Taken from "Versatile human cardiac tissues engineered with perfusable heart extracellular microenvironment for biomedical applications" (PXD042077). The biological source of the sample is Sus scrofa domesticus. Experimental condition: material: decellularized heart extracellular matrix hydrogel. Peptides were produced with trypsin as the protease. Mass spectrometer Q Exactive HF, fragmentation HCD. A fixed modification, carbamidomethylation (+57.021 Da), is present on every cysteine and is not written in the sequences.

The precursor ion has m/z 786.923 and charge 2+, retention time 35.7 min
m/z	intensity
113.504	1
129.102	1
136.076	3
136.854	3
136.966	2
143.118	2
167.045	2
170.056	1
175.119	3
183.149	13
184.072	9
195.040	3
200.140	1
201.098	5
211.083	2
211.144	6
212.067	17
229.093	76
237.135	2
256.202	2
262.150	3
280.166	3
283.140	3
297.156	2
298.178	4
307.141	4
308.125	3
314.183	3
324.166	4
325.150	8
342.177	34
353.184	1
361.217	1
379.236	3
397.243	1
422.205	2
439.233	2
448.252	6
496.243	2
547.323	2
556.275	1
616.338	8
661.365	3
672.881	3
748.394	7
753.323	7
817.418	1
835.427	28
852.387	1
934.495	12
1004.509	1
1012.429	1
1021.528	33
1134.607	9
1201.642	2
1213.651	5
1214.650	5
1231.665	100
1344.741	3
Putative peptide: NNLPISVSSNVSVSR (99%)
Modifications: none | Chemical formula: C65H113N21O24 | Calculated monoisotopic mass: 1571.8267 Da | Cleavages seen: 13 of 14 | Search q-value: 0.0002 | Measured neutral mass: 1571.831 Da | Stretches of unproven order: none
Fragment ions: 175.119: y1 | 183.149: internal LP-CO | 201.098: a2 | 211.083: b2-H2O | 211.144: internal LP | 212.067: b2-NH3 | 229.093: b2 | 262.150: y2 | 280.166: internal PIS-H2O | 298.178: internal PIS | 314.183: a3 | 324.166: b3-H2O | 325.150: b3-NH3 | 342.177: b3 | 361.217: y3 | 397.243: internal PISV | 422.205: b4-NH3 | 439.233: b4 | 448.252: y4 | 547.323: y5 | 616.338: y12²⁺ | 661.365: y6 | 672.881: y13²⁺ | 748.394: y7 | 817.418: y8-H2O | 835.427: y8 | 934.495: y9 | 1004.509: y10-NH3 | 1021.528: y10 | 1134.607: y11 | 1213.651: y12-H2O | 1214.650: y12-NH3 | 1231.665: y12 | 1344.741: y13